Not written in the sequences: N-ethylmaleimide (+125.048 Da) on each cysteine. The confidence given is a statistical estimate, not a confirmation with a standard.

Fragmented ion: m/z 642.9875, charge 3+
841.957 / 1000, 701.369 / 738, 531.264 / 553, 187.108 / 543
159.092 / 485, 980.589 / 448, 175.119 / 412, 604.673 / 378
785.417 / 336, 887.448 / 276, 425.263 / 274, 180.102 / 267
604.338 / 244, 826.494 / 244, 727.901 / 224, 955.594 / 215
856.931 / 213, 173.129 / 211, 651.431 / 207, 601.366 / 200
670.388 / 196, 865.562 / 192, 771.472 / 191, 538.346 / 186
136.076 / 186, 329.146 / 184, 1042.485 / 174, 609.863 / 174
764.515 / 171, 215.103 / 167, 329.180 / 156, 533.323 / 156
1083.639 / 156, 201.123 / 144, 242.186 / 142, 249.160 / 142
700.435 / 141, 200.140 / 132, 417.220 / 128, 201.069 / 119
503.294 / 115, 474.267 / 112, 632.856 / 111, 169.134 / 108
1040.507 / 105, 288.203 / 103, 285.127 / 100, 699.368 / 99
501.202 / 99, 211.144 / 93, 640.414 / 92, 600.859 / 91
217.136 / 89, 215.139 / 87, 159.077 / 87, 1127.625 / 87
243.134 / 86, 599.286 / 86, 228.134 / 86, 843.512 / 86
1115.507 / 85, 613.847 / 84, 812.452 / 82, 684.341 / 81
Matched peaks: 159.092 [imm W] | 175.119 [y1] | 187.108 [a2] | 215.103 [b2] | 329.146 [b3] | 417.220 [y3] | 531.264 [y4] | 599.286 [internal-KEIC] | 684.341 [y6-NH3] | 699.368 [b6] | 701.369 [y6] | 812.452 [b7] | 856.931 [y13++] | 887.448 [y7] | 1040.507 [b8] | 1115.507 [y8]
Peptide matches:
- DVNIKEICWGLNNQR, probability 99%
Formula: C83H131N25O26S
Calculated monoisotopic mass: 1925.9418 Da
Mass error: -0.6 ppm
Bond coverage: 9 of 14
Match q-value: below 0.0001
Observed mass: 1925.941 Da
Order not fixed by the main ion series: D1-V2, I4-E6, G10-L11, N13-Q14

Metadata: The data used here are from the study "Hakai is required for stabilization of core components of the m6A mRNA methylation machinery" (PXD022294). Organism of origin: Drosophila melanogaster. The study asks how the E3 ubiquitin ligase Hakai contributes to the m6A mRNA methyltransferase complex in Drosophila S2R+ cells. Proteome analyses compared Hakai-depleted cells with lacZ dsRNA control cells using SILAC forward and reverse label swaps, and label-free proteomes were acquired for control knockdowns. The sample: strain: S2R+; material: cells; genotype: control knockdown (lacZ dsRNA). The enzyme used for digestion was trypsin. MS instrument: Q Exactive Plus | fragmentation: HCD.